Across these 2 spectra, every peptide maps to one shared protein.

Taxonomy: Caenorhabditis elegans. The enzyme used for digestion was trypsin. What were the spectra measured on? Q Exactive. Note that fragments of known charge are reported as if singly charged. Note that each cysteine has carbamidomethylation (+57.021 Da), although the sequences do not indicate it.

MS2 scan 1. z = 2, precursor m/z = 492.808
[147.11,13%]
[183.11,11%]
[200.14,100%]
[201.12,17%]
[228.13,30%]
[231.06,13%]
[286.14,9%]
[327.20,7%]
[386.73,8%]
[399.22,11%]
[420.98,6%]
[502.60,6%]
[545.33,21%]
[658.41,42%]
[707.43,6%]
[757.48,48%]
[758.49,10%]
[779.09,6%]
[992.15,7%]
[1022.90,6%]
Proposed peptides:
#1 NLVLGDIIK (99%)
Fragment annotation: y1+ 147.11; a2+ 200.14; b2+ 228.13; int. LGD 286.14; b3+ 327.20; int. LGDI 399.22; y5+ 545.33; y6+ 658.41; y7+ 757.48

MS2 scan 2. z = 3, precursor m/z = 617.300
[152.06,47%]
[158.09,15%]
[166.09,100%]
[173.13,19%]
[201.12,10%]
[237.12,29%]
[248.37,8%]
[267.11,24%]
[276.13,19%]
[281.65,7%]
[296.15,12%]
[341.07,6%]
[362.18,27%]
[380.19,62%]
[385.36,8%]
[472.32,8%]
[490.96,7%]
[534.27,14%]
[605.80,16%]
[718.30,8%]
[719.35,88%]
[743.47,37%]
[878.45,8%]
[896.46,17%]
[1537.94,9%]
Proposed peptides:
#1 HEIPGGQYTNLQFQAF (99%)
Fragment annotation: y1+ 166.09; y2+ 237.12; b2+ 267.11; int. QF 276.13; b6++ 296.15; b3-H2O+ 362.18; b3+ 380.19; b5+ 534.27; b11++ 605.80; b7+ 719.35

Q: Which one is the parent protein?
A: Pyruvate carboxylase 1 (pyc-1, O17732).

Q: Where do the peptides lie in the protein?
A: HEIPGGQYTNLQFQAF (860-875), NLVLGDIIK (894-902).

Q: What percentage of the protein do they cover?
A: The peptides cover 25 of the 1175 residues, i.e. 2%.